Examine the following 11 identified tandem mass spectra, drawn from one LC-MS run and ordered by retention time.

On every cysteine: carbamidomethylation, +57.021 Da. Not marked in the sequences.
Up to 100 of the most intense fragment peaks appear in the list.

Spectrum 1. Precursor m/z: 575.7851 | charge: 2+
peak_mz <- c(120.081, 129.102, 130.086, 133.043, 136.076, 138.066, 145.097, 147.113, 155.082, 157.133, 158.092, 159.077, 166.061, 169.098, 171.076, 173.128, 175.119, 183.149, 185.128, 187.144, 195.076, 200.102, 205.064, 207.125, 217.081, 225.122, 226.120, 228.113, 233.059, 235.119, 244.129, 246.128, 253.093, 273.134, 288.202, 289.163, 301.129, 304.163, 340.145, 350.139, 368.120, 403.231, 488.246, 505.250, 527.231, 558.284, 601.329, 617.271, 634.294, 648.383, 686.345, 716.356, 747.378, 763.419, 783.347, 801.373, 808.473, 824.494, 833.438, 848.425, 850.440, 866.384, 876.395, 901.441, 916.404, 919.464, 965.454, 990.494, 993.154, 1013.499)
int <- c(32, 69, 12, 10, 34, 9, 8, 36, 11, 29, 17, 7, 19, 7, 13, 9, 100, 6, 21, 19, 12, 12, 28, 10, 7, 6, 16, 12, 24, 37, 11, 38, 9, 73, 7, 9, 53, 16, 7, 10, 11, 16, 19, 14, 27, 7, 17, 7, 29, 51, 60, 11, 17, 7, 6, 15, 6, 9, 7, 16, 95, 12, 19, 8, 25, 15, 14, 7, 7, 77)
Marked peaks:
175.119: y(1) +R
289.163: y(2) +N
648.383: y(5) +FIV
763.419: y(6) +D
850.440: y(7) +S
1013.499: y(8) +Y
301.129: b(2) +HY
158.092: y(1)-17
273.134: a(2)
120.081: imm(F)
136.076: imm(Y)
Candidates:
1. HYSDFIVNR (confidence 99%)

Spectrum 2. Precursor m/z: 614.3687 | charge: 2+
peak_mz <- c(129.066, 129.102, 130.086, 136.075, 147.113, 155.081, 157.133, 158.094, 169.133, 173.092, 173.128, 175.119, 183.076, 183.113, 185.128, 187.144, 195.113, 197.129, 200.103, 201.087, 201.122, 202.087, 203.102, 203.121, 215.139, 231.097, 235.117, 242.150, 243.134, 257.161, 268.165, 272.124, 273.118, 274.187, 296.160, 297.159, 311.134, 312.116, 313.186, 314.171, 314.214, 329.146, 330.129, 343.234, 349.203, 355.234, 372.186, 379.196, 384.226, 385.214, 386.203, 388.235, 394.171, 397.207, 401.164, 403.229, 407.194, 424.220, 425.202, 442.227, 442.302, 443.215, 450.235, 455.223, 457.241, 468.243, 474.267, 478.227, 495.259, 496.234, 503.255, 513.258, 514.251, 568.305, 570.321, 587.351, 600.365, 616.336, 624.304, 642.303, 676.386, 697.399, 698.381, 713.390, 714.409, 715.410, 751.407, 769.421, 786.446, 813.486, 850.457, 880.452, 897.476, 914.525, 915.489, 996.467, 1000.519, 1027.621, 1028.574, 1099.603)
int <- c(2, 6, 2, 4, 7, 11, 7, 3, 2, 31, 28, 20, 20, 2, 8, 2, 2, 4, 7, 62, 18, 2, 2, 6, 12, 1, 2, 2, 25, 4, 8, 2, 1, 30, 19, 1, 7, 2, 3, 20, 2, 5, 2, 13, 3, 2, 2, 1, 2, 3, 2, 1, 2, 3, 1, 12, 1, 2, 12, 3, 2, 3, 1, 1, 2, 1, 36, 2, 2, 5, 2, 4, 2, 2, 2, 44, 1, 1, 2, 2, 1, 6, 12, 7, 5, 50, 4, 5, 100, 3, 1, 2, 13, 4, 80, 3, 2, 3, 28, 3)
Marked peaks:
147.113: y(1) +K
343.234: y(3) +PV
442.302: y(4) +V
600.365: y(6) +SA
714.409: y(7) +N
813.486: y(8) +V
914.525: y(9) +T
1027.621: y(10) +L
201.122: b(2) +TV
314.214: b(3) +L
715.410: b(7)
786.446: b(8) +A
129.102: y(1)-18
130.086: y(1)-17
349.203: y(7)-17^2+
183.113: b(2)-18
697.399: b(7)-18
698.381: b(7)-17
769.421: b(8)-17
173.128: a(2)
268.165: internal AVP
273.118: internal NSA
372.186: internal VNSA
Candidates:
1. TVLTVNSAVPVK (confidence 99%)
Likely also present: EALEAQLAEVR, charge 2, m/z 614.83; its peaks: y(1) 175.119, b(2) 201.087, y(2) 274.187, b(3) 314.171, y(3) 403.229, b(4) 443.215, y(4) 474.267, b(5) 514.251, y(5) 587.351, y(8) 915.489, y(9) 1028.574, y(10) 1099.603

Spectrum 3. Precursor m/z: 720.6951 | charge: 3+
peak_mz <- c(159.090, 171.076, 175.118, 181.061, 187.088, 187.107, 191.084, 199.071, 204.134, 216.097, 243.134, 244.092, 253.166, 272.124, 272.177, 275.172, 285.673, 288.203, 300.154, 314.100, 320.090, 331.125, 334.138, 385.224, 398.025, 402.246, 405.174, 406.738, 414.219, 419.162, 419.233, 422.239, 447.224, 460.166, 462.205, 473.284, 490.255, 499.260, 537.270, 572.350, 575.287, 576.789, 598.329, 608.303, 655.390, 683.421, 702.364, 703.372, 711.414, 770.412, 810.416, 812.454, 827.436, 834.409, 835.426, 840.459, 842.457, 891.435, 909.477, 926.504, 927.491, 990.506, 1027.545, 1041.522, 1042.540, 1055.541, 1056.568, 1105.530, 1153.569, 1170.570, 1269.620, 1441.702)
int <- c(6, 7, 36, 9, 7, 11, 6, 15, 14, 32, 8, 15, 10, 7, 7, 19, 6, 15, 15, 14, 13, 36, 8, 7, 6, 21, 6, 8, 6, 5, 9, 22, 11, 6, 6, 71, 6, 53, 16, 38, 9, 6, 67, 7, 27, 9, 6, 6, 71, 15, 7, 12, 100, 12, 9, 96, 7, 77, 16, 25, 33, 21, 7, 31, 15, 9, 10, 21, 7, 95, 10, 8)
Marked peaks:
175.118: y(1) +R
288.203: y(2) +L
402.246: y(3) +N
473.284: y(4) +A
572.350: y(5) +V
834.409: y(7) +DM[Oxidation]
891.435: y(8) +G
990.506: y(9) +V
1105.530: y(10) +D
499.260: b(4)
598.329: b(5) +V
711.414: b(6) +L
840.459: b(7) +E
927.491: b(8) +S
1055.541: b(9) +Q
1170.570: b(10) +D
1441.702: b(13) +VGD
385.224: y(3)-17
655.390: y(6)-64
702.364: y(6)-17
770.412: y(7)-64
827.436: y(8)-64
926.504: y(9)-64
608.303: y(11)-18^2+
253.166: b(2)-17
909.477: b(8)-18
576.789: b(10)-18^2+
683.421: a(6)
1027.545: a(9)
216.097: internal SQ
243.134: internal LE
244.092: internal QD
272.124: internal DVG
320.090: internal GDM[Oxidation]
331.125: internal SQD
419.162: internal VGDM[Oxidation]
460.166: internal ESQD
Candidates:
1. LRNDVLESQDVGDM[Oxidation]VANLR (confidence 99%)

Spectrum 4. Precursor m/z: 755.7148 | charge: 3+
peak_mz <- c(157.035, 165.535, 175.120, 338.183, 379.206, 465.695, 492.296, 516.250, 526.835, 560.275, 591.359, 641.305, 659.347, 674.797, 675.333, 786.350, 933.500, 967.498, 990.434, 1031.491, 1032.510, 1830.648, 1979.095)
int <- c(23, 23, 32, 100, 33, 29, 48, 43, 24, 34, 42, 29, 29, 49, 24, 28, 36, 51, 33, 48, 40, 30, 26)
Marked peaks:
175.120: y(1) +R
560.275: y(5)
659.347: y(6) +V
1031.491: y(10)
516.250: y(10)^2+
379.206: b(4)
492.296: b(5) +I
591.359: b(6) +V
933.500: b(9) +LDN
967.498: y(10)-64
Candidates:
1. GLHAIVLDNVSDPAGM[Oxidation]VGEAQR (confidence 90%)

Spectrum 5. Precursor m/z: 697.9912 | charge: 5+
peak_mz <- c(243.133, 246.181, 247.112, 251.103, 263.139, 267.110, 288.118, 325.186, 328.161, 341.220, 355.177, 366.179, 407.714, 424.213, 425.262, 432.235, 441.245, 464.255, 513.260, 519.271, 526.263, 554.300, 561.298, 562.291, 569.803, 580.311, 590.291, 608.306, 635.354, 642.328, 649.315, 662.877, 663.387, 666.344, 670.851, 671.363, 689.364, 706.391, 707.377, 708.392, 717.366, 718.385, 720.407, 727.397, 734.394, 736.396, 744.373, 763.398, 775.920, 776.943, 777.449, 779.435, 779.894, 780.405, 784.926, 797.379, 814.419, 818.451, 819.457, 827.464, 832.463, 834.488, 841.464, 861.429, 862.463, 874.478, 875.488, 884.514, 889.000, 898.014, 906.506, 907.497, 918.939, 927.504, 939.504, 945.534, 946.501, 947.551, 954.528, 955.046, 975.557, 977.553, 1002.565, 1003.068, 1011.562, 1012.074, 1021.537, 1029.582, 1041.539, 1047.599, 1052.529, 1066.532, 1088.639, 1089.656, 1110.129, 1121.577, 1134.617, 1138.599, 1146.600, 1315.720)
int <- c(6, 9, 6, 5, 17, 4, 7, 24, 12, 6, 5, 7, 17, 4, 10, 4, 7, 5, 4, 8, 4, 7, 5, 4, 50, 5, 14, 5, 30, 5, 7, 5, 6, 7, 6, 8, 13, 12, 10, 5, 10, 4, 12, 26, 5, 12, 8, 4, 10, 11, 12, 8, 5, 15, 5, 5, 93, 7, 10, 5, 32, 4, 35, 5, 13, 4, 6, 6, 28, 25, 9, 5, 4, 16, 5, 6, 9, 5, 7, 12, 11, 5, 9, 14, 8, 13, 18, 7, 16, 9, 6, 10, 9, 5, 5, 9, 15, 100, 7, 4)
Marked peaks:
425.262: y(3) +HIR
554.300: y(4) +E
717.366: y(5) +Y
814.419: y(6) +P
407.714: y(6)^2+
927.504: y(7) +L
464.255: y(7)^2+
1041.539: y(8) +N
1138.599: y(9) +P
569.803: y(9)^2+
243.133: b(2) +EI
608.306: b(5) +VEH
707.377: b(6) +V
1047.599: b(9) +IAR
736.396: b(13)^2+
784.926: b(14)^2+ +P
841.464: b(15)^2+ +L
898.014: b(16)^2+ +L
1011.562: b(18)^2+ +LN
1121.577: y(9)-17
561.298: y(9)-17^2+
590.291: b(5)-18
689.364: b(6)-18
1029.582: b(9)-18
662.877: b(12)-18^2+
727.397: b(13)-18^2+
775.920: b(14)-18^2+
832.463: b(15)-18^2+
889.000: b(16)-18^2+
945.534: b(17)-18^2+
1002.565: b(18)-18^2+
1003.068: b(18)-17^2+
580.311: a(5)
267.110: internal EH
325.186: internal NIP
328.161: internal NVN
341.220: internal LLN
366.179: internal VEH
441.245: internal LNVN
Candidates:
1. EIVEHVIARPPTEPLLLNVNIPNLPYEHIR (confidence 99%)
Likely also present: VYLDSLAPPFFK, charge 2, m/z 698.88; its peaks: b(2) 263.139, y(5) 635.354, y(6) 706.391, y(8) 906.506, y(9) 1021.537, y(10) 1134.617

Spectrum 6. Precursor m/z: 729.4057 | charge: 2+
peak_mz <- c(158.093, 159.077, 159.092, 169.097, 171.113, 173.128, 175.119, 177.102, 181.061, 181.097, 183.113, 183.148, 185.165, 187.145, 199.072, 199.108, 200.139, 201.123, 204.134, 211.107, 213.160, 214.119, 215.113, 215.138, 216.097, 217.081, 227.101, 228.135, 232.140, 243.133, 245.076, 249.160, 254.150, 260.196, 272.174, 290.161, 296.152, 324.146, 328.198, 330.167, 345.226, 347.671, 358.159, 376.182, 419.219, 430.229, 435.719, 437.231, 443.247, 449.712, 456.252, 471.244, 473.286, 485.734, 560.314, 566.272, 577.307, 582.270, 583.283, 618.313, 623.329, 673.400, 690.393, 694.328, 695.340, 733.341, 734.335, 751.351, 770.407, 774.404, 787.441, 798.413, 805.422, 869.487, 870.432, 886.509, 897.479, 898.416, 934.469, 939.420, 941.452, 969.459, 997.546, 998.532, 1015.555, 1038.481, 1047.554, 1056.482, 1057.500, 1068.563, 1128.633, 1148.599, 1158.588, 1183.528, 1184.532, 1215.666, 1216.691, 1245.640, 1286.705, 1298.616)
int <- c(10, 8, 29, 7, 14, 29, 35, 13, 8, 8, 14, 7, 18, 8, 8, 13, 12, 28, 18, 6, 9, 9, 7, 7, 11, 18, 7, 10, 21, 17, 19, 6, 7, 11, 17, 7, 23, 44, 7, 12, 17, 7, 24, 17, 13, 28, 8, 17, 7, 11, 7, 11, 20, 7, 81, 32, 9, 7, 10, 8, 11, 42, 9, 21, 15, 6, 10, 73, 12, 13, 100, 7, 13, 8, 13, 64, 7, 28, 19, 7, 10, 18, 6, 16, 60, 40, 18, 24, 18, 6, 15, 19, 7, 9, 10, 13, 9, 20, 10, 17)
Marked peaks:
175.119: y(1) +R
577.307: y(5)
690.393: y(6) +L
805.422: y(7) +D
934.469: y(8) +E
1047.554: y(9) +L
1148.599: y(10) +T
1245.640: y(11) +P
623.329: y(11)^2+
213.160: b(2) +VL
158.093: y(1)-17
185.165: a(2)
Candidates:
1. VLPTLEDLATVMR (confidence 90%)
Likely also present: HWIEQGFASLEVNLSQLGR, charge 3, m/z 728.71; its peaks: y(2) 232.140, b(2) 324.146, y(3) 345.226, b(3) 437.231, y(4) 473.286, y(5) 560.314, b(4) 566.272, y(6) 673.400, b(5) 694.328, b(6) 751.351, y(7) 787.441, y(8) 886.509, b(7) 898.416, b(8) 969.459, y(9) 1015.555, y(10) 1128.633, y(11) 1215.666, y(12) 1286.705, b(11) 1298.616

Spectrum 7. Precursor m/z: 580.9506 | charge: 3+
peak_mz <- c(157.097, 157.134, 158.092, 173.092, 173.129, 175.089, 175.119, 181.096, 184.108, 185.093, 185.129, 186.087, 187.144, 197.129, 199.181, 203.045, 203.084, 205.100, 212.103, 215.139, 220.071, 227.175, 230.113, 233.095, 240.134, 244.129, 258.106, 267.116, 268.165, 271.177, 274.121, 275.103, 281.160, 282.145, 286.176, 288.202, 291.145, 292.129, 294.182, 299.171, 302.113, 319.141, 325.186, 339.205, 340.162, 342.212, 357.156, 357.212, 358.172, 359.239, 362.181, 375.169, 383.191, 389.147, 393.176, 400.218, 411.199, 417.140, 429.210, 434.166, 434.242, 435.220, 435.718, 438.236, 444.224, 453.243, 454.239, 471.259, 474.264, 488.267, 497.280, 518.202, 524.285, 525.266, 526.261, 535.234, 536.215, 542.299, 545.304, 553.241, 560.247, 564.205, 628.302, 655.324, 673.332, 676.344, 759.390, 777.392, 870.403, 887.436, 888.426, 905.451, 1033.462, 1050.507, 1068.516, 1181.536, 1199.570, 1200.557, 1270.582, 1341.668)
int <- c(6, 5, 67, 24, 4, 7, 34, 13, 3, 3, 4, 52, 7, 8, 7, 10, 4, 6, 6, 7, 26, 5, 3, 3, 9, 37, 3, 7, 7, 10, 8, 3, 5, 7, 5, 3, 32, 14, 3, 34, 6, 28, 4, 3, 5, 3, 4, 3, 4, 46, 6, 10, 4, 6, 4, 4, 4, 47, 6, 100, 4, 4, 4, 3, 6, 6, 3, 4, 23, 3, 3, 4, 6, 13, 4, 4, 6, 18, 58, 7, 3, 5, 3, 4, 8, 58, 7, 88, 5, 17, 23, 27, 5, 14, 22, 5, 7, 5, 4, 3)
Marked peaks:
175.119: y(1) +R
288.202: y(2) +L
359.239: y(3) +A
474.264: y(4) +D
545.304: y(5) +A
676.344: y(6) +M
777.392: y(7) +T
905.451: y(8) +Q
1068.516: y(9) +Y
1270.582: y(11) +AM
186.087: b(2) +NA
299.171: b(3) +I
400.218: b(4) +T
471.259: b(5) +A
542.299: b(6) +A
673.332: b(7) +M
342.212: y(3)-17
759.390: y(7)-18
887.436: y(8)-18
888.426: y(8)-17
444.224: y(8)-18^2+
1050.507: y(9)-18
1181.536: y(10)-18
281.160: b(3)-18
282.145: b(3)-17
383.191: b(4)-17
453.243: b(5)-18
524.285: b(6)-18
525.266: b(6)-17
655.324: b(7)-18
158.092: a(2)
271.177: a(3)
157.134: internal AI-28
173.092: internal TA
175.089: internal AM-28
185.129: internal AI
187.144: internal IT-28
197.129: internal IT-18
203.084: internal AM
205.100: internal TM-28
212.103: internal QT-18
215.139: internal IT
230.113: internal QT
233.095: internal TM
244.129: internal TAA
258.106: internal ADA
268.165: internal AIT-18
274.121: internal AAM
286.176: internal AIT
292.129: internal YQ
357.212: internal AITA
375.169: internal TAAM
389.147: internal MADA
393.176: internal YQT
Candidates:
1. NAITAAMYQTMADALR (confidence 99%)

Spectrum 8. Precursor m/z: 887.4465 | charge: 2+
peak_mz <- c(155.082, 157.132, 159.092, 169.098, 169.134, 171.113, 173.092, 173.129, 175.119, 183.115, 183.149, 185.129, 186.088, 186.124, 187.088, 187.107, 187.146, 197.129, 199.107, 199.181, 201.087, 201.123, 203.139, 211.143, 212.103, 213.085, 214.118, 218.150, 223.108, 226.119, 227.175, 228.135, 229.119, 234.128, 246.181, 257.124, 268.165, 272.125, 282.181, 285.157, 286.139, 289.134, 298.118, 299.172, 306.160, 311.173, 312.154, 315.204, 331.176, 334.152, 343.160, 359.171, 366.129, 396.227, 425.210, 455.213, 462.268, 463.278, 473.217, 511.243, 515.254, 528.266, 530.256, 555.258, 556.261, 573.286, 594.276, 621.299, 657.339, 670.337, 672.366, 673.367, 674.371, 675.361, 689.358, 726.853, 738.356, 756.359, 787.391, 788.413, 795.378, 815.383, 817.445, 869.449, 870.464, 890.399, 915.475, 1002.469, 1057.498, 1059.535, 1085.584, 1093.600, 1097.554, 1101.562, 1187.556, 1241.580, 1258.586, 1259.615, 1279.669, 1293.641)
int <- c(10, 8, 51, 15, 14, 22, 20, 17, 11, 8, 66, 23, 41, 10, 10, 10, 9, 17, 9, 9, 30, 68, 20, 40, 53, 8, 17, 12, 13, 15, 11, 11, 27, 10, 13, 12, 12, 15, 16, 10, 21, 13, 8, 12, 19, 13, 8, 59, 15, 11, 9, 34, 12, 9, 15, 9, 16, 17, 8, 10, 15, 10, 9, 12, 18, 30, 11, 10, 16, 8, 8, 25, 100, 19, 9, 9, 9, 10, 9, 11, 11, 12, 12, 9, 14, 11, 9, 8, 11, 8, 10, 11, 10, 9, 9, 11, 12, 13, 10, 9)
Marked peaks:
203.139: y(2) +AL
229.119: b(2) +DI
286.139: b(3) +G
343.160: b(4) +G
515.254: b(6) +TA
1002.469: b(11)
1187.556: b(13) +GQ
1258.586: b(14) +A
185.129: y(2)-18
756.359: b(9)-18
1241.580: b(14)-17
201.123: a(2)
Candidates:
1. DIGGTASTADLGQAIAEAL (confidence 90%)

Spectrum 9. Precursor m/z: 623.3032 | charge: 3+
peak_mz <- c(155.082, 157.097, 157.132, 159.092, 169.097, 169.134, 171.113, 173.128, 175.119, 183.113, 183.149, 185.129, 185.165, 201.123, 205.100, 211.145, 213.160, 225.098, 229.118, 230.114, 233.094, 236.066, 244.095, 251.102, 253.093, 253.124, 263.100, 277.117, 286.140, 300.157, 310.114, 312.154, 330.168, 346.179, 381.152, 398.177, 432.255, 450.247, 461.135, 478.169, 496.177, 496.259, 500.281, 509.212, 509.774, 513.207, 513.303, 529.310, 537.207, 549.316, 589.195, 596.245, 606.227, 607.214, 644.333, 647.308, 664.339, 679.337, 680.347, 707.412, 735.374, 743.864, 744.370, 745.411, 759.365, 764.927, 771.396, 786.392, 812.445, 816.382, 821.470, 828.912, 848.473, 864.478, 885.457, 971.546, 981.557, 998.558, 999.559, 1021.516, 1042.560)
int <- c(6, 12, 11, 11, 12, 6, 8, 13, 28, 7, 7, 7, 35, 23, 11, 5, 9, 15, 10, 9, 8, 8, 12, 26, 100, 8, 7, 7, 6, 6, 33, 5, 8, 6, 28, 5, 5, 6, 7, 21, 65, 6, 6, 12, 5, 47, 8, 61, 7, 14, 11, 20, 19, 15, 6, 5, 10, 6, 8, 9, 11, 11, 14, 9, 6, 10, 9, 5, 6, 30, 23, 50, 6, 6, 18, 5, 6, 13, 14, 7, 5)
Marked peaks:
175.119: y(1) +R
432.255: y(4) +AVS
529.310: y(5) +P
644.333: y(6) +D
759.365: y(7) +D
816.382: y(8) +G
233.094: b(2) +TM
346.179: b(3) +L
679.337: b(6) +SVF
205.100: a(2)
Candidates:
1. TMLSVFELMGDDPAVSR (confidence 90%)

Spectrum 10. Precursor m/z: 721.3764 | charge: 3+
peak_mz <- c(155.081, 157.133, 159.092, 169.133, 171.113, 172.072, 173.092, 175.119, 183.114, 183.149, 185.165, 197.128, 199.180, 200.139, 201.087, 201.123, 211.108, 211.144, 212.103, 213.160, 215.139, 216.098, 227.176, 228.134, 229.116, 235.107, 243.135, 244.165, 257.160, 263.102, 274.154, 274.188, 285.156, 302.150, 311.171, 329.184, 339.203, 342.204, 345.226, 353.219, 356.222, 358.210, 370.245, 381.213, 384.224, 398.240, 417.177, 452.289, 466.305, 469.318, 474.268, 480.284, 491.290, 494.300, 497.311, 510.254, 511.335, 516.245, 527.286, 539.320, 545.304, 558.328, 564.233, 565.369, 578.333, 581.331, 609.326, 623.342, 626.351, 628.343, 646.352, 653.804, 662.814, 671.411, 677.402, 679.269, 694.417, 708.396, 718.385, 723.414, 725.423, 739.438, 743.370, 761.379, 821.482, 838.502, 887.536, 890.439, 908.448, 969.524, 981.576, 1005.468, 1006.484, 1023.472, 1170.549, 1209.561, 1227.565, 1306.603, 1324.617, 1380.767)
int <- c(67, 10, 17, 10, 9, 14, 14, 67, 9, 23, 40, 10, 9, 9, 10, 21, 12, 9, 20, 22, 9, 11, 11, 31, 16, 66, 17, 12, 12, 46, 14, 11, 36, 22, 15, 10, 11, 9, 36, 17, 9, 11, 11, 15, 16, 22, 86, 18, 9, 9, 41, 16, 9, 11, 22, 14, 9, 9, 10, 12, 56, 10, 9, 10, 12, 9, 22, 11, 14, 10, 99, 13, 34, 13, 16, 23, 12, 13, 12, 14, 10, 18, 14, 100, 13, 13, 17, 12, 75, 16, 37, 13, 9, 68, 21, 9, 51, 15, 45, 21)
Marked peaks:
175.119: y(1) +R
274.188: y(2) +V
345.226: y(3) +A
474.268: y(4) +E
545.304: y(5) +A
646.352: y(6) +T
761.379: y(7) +D
908.448: y(8) +F
1023.472: y(9) +D
1170.549: y(10) +F
1227.565: y(11) +G
1324.617: y(12) +P
662.814: y(12)^2+
213.160: b(2) +VL
384.224: b(4) +GN
497.311: b(5) +L
739.438: b(7) +LE
838.502: b(8) +V
257.160: y(2)-17
628.343: y(6)-18
743.370: y(7)-18
890.439: y(8)-18
1005.468: y(9)-18
1209.561: y(11)-18
1306.603: y(12)-18
653.804: y(12)-18^2+
480.284: b(5)-17
821.482: b(8)-17
185.165: a(2)
155.081: internal PG
169.133: internal VP-28
171.113: internal LG
172.072: internal GN
173.092: internal TA
197.128: internal VP
199.180: internal LL-28
200.139: internal NL-28
201.087: internal AE
201.123: internal EV-28
211.108: internal EV-18
215.139: internal LE-28
227.176: internal LL
228.134: internal NL
229.116: internal EV
235.107: internal FD-28
243.135: internal LE
263.102: internal FD
285.156: internal LGN
302.150: internal PGF
342.204: internal LEV
398.240: internal LGNL
417.177: internal PGFD
679.269: internal PGFDFD
Candidates:
1. VLGNLLEVPGFDFDTAEAVR (confidence 98%)

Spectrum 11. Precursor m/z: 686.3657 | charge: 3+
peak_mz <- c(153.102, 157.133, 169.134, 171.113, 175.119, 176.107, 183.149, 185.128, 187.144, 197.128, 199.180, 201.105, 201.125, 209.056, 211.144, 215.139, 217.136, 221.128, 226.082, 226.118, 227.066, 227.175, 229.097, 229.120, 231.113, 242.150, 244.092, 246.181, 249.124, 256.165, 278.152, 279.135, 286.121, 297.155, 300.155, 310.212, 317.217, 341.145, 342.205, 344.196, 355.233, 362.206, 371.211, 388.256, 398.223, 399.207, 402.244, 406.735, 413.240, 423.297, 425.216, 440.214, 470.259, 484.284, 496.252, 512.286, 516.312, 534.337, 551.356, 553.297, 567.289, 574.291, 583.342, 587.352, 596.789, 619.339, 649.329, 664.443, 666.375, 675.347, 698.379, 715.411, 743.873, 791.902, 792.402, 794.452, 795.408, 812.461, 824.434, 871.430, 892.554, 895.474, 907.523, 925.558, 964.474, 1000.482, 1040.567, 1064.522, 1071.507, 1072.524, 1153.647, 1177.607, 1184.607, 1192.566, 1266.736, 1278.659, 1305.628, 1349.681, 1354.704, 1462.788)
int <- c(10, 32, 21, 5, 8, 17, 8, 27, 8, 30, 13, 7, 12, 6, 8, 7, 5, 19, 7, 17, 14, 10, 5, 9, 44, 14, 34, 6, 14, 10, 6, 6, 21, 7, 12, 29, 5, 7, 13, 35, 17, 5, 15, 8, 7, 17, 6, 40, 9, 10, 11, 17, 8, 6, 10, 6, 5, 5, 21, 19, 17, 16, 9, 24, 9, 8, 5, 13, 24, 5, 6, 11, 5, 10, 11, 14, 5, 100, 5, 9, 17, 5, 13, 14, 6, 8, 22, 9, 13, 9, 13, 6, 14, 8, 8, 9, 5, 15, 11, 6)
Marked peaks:
278.152: y(2) +MK
619.339: y(5) +LDL
871.430: y(7) +HD
1000.482: y(8) +E
1071.507: y(9) +A
1184.607: y(10) +I
1354.704: y(12) +GL
791.902: y(14)^2+ +PM
249.124: b(2) +FT
362.206: b(3) +L
231.113: b(2)-18
344.196: b(3)-18
221.128: a(2)
792.402: y(14)^2+ isotope
Candidates:
1. FTLLPMGLIAEHDLDLMK (confidence 90%)

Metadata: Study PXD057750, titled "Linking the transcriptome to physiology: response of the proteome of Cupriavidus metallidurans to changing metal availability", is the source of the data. Species: Cupriavidus metallidurans CH34. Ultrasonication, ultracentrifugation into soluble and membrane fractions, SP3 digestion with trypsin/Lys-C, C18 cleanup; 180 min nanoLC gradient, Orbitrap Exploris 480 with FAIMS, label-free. Recorded for this sample: medium: Tris-buffered mineral salt medium with sodium gluconate. Proteolysis was carried out with trypsin. The mass spectrometer used was Orbitrap Exploris 480, with HCD as the fragmentation method.